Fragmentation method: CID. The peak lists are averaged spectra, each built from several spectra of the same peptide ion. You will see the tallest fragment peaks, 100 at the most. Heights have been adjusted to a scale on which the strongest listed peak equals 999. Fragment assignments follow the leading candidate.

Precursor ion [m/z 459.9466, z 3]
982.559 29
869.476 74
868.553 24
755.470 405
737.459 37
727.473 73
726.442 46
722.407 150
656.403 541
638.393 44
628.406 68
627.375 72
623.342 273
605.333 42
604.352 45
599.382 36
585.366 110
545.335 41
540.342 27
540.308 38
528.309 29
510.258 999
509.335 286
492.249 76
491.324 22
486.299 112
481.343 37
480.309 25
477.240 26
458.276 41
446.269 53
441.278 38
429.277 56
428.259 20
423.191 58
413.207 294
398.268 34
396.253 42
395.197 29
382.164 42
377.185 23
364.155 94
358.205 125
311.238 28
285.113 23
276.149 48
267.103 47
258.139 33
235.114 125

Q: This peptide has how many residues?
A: A total of 12 residues.

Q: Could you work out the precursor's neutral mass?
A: Neutral mass: 1376.818 Da; formula: (m/z − 1.00728) × 3.

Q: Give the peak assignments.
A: 235.114 internal PH, 258.139 y2-H2O, 267.103 internal HE, 276.149 y2, 358.205 internal PLF, 364.155 internal PHE, 395.197 y3-H2O, 396.253 b4, 413.207 y3, 477.240 internal IPHE, 481.343 a5, 486.299 internal KPLF, 491.324 b5-H2O, 492.249 y4-H2O, 509.335 b5, 510.258 y4, 540.308 y9++, 604.352 y10++, 605.333 y5-H2O, 623.342 y5, 628.406 a6, 638.393 b6-H2O, 656.403 b6, 722.407 y6, 727.473 a7, 737.459 b7-H2O, 755.470 b7, 868.553 b8, 869.476 y7, 982.559 y8

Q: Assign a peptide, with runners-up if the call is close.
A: GLKPLFVIPHEK
Conf.: 0.99

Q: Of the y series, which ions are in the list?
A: y2, y3, y4, y5, y6, y7, y8, y9 and y10.

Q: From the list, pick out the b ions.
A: b4, b5, b6, b7 and b8.

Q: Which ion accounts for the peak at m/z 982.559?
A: The ion y8 gives the peak at m/z 982.559; it corresponds to the last 8 residues (LFVIPHEK), charge 1+.

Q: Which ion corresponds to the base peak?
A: Assignment for m/z 510.258: y4, i.e. the last 4 residues (PHEK), charge 1+.